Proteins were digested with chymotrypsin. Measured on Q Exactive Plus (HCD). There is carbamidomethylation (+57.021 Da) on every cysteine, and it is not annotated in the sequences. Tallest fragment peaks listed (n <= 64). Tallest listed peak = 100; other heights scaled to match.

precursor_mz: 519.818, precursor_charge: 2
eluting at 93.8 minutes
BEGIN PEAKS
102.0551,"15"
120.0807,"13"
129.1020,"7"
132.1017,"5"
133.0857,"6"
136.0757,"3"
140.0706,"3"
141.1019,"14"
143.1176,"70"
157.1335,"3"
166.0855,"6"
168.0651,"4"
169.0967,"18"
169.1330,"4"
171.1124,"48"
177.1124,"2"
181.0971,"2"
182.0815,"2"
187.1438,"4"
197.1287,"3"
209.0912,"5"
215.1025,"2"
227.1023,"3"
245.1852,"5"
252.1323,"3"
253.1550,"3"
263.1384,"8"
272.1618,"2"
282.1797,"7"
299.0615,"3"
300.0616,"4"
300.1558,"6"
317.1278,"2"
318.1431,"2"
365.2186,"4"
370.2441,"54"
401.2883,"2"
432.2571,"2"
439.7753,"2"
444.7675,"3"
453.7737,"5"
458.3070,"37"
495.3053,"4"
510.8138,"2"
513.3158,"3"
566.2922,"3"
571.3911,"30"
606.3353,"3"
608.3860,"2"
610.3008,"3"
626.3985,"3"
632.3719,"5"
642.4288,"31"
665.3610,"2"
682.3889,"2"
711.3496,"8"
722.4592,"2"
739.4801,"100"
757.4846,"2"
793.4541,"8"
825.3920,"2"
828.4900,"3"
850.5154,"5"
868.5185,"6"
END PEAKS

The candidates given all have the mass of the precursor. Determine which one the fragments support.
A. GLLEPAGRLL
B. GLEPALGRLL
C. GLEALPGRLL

Answer B: GLEPALGRLL. b and y ions with a match: 7 for A, 11 for B and 9 for C.

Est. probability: 99%
Peak labels: 102.0551 is immonium E; 132.1017 is y1+; 141.1019 is int. PA-CO; 143.1176 is a2+; 169.0967 is int. PA; 171.1124 is b2+; 209.0912 is int. EP-H2O; 227.1023 is int. EP; 245.1852 is y2+; 272.1618 is a3+; 282.1797 is int. PAL; 300.1558 is b3+; 370.2441 is y7++; 401.2883 is y3+; 458.3070 is y4+; 495.3053 is int. PALGR; 510.8138 is parent-H2O++; 571.3911 is y5+; 608.3860 is int. PALGRL; 642.4288 is y6+; 722.4592 is y7-NH3+; 739.4801 is y7+; 850.5154 is y8-H2O+; 868.5185 is y8+